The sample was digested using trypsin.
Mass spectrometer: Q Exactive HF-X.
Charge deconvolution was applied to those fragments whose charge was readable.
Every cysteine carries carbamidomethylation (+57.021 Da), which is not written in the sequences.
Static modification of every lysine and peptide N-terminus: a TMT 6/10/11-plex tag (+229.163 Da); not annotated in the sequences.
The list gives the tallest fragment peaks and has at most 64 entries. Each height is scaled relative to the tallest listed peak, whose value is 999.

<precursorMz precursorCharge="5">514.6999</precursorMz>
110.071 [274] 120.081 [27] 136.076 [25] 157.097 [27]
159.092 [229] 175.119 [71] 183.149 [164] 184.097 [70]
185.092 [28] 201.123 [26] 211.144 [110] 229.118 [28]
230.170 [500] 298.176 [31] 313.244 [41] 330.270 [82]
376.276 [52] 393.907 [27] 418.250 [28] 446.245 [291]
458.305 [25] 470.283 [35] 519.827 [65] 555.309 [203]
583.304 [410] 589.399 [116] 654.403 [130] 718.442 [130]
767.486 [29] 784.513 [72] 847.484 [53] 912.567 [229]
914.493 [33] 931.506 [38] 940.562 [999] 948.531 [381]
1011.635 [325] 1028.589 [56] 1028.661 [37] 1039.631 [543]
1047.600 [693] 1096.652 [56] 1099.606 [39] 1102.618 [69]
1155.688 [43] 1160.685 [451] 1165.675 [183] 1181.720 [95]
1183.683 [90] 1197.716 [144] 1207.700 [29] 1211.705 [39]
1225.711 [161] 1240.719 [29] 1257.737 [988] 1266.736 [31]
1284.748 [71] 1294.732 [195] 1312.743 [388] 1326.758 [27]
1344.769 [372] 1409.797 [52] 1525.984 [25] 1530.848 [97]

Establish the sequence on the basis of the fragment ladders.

Neutral mass 2568.463 Da (precursor m/z 514.6999, 5+).

Take water plus a proton (19.018) as the start and read the y series from the C-terminus:
y1 175.119: +156.101 = R
y3 589.399: +414.280 = a gap that fits G + K(+229.16) (order open)
y4 718.442: +129.043 = E
y5 847.484: +129.042 = E
y6 948.531: +101.047 = T
y7 1047.600: +99.069 = V
y8 1160.685: +113.085 = L/I
y9 1257.737: +97.052 = P
y10 1344.769: +87.032 = S
y11 1530.848: +186.079 = W
Last y ion to whole peptide (MH+): 1038.62 = an unresolved gap

The b ladder begins at 1.007 (a proton) and is read from the N-terminus:
b2 446.245: +445.238 = a gap that fits D + T, or E + S, after taking off the terminal +229.16 (order open)
b3 583.304: +137.059 = H
b4 940.562: +357.258 = K(+229.16)
b5 1039.631: +99.069 = V
b6 1225.711: +186.080 = W
b7 1312.743: +87.032 = S
b8 1409.797: +97.054 = P

Sequence with mass gaps: <445.238>HKVWSPLVTEE<414.280>R. L = Leu or Ile.

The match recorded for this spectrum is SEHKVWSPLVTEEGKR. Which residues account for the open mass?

445.238 = [+229.1629]-SE (calculated 445.238)
414.280 = GK[+229.1629] (calculated 414.279)
Its calculated mass is 2568.463 Da, and the precursor gives 2568.463.

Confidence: very strong
Identified fragments: b4+ = 940.562; y9+ = 1257.737; y7+ = 1047.600; b5+ = 1039.631; cleaved tag = 230.170; y8+ = 1160.685; b3+ = 583.304; b7+ = 1312.743; y6+ = 948.531; y10+ = 1344.769; a5+ = 1011.635; b2+ = 446.245; imm H = 110.071; imm W = 159.092; a4+ = 912.567; a3+ = 555.309; b7-H2O+ = 1294.732; internal PL-CO = 183.149; b6+ = 1225.711; a6+ = 1197.716; y4+ = 718.442; y3+ = 589.399; internal PL = 211.144; y11+ = 1530.848; y1+ = 175.119; a7+ = 1284.748; y5+ = 847.484; b8+ = 1409.797; y6-NH3+ = 931.506; internal SPL = 298.176; b6-H2O+ = 1207.700; y9-NH3+ = 1240.719; internal SP = 185.092; a2+ = 418.250; internal SP-CO = 157.097; y10-H2O+ = 1326.758; internal VT = 201.123